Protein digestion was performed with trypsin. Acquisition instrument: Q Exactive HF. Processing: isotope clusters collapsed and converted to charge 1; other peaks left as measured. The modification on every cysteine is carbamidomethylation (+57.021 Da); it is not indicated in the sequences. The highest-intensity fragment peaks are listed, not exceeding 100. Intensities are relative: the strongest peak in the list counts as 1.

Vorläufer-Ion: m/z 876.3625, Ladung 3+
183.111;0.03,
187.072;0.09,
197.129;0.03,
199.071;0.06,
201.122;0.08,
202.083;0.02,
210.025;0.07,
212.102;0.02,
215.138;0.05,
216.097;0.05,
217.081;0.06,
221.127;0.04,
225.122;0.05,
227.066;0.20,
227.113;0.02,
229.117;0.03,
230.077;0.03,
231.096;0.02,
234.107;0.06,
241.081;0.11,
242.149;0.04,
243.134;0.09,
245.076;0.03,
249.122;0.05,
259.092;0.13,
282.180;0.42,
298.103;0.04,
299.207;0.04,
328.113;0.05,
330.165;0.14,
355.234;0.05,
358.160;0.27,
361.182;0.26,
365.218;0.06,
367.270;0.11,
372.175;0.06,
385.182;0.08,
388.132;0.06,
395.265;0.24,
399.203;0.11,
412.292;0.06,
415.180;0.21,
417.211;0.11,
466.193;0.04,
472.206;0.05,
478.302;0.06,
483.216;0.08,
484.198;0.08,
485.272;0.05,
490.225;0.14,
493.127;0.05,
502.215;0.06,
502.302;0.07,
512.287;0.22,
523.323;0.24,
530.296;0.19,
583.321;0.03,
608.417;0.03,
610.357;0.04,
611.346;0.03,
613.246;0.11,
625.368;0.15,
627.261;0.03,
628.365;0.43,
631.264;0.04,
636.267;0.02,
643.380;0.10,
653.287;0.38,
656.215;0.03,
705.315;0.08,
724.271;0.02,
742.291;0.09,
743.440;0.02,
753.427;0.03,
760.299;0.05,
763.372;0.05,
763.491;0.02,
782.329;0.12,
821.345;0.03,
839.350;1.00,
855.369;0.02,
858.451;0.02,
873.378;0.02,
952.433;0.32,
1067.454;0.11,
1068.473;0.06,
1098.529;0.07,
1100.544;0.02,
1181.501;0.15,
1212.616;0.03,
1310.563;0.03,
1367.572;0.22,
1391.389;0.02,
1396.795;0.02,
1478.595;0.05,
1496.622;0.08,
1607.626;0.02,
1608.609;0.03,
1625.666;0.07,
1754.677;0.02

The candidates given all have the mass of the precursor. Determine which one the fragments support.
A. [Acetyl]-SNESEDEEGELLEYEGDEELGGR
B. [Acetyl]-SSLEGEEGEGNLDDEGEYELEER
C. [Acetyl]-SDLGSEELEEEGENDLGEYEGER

C fits best. Totals of matched b and y ions: 1 for A, 3 for B and 20 for C.

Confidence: 99%
Labelled peaks: 361.182 (y3) | 490.225 (y4) | 653.287 (y5) | 782.329 (y6) | 839.350 (y7) | 952.433 (y8) | 1067.454 (y9) | 1181.501 (y10) | 1310.563 (y11) | 1367.572 (y12) | 1496.622 (y13) | 1625.666 (y14) | 1754.677 (y15) | 245.076 (b2) | 358.160 (b3) | 415.180 (b4) | 502.215 (b5) | 631.264 (b6) | 760.299 (b7) | 873.378 (b8) | 472.206 (y4-H2O) | 636.267 (y5-NH3) | 821.345 (y7-H2O) | 1478.595 (y13-H2O) | 1607.626 (y14-H2O) | 1608.609 (y14-NH3) | 227.066 (b2-H2O) | 484.198 (b5-H2O) | 613.246 (b6-H2O) | 742.291 (b7-H2O) | 855.369 (b8-H2O) | 217.081 (a2) | 330.165 (a3) | 187.072 (int(EG)) | 201.122 (int(DL-CO)) | 202.083 (int(ND-CO)) | 215.138 (int(EL-CO)) | 225.122 (int(EL-H2O)) | 229.117 (int(DL)) | 230.077 (int(ND)) | 231.096 (int(EE-CO)) | 241.081 (int(EE-H2O)) | 243.134 (int(EL)) | 259.092 (int(EE)) | 372.175 (int(EEL)) | 388.132 (int(EEE))